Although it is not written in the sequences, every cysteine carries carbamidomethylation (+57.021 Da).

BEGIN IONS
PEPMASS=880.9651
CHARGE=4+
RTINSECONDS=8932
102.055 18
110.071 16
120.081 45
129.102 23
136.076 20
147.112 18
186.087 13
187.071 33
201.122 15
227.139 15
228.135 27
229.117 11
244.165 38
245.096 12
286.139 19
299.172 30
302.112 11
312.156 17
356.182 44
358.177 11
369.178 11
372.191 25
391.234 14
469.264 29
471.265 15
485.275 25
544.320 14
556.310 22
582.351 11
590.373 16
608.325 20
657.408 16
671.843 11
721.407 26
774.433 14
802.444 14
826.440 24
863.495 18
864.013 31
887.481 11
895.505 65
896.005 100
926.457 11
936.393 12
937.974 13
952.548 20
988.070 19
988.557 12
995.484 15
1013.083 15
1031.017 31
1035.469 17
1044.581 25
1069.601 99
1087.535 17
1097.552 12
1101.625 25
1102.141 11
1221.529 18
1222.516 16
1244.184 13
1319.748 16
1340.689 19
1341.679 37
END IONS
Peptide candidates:
  ESLGEDTGFVGEVLNAIPM[Oxidation]LLHIPGLPDKAFPK	highly likely
Mods: oxidation on M19
Formula: C161H254N38O48S
Monoisotopic mass: 3519.8323 Da
Precursor mass error: -0.3 ppm
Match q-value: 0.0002
Source protein: Cytochrome P450 2D26 (Cyp2d26, Q8CIM7)
Position in protein: 214-246
Neutral mass: 3519.831 Da
Peak assignments:
  896.005 y16++ 13C
  1069.601 y10+
  895.505 y16++
  120.081 Imm-F
  244.165 y2+
  299.172 internal-LNA
  721.407 internal-PM[Oxidation]LLHI
  1044.581 y19++
  129.102 y1-H2O+
  608.325 internal-PM[Oxidation]LLH
  286.139 internal-VGE
  147.112 y1+
  1221.529 b12+
  102.055 a1+
  1035.469 b10+
  312.156 b3-H2O+
  110.071 Imm-H
  1319.748 y12+
  227.139 y2-NH3+
  471.265 internal-IPM[Oxidation]L
  802.444 y7+
  391.234 y3+
  936.393 b9+
  358.177 internal-IPM[Oxidation]
  369.178 b4-H2O+

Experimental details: Sampled organism(s): Mus musculus. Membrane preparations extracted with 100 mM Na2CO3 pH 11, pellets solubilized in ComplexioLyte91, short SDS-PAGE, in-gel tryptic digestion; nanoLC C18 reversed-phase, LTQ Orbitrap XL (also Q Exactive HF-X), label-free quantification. Conditions of this sample: genotype: wild type; material: intestine; extract: integral membrane fraction (carbonate-extracted); time: adult. Enzyme: trypsin.